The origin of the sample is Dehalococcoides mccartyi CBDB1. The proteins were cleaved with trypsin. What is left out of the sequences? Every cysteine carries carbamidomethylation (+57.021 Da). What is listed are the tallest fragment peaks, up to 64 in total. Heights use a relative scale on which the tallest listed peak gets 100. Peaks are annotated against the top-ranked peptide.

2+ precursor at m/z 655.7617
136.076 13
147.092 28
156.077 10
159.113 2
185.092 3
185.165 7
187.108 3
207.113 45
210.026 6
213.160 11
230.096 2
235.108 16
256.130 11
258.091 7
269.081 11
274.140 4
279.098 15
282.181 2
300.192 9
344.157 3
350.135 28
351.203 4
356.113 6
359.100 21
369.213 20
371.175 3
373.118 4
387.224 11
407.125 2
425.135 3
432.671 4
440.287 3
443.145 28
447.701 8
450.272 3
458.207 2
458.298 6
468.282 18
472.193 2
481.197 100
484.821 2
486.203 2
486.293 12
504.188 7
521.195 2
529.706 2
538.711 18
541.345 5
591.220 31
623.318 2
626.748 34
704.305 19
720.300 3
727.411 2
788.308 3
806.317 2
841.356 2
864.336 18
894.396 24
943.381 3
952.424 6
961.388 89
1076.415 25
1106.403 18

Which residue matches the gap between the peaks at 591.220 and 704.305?
The spacing comes out at 113.085. That corresponds to leucine or isoleucine (L/I), residue mass 113.084.

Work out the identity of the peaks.
136.076 imm Y; 156.077 y1; 207.113 a2; 230.096 internal-PC-CO; 235.108 b2; 258.091 internal-PC; 279.098 internal-YD; 344.157 y3; 350.135 b3; 371.175 internal-PCL; 373.118 internal-DPC; 432.671 y7^2; 458.207 internal-PCLS; 472.193 y8-H2O^2; 481.197 y8^2; 486.203 internal-DPCL; 504.188 y4; 529.706 y9-H2O^2; 538.711 y9^2; 591.220 y5; 704.305 y6; 720.300 b6; 864.336 y7; 943.381 y8-H2O; 961.388 y8; 1076.415 y9

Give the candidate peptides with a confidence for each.
AYDPCLSCSTH [0.99]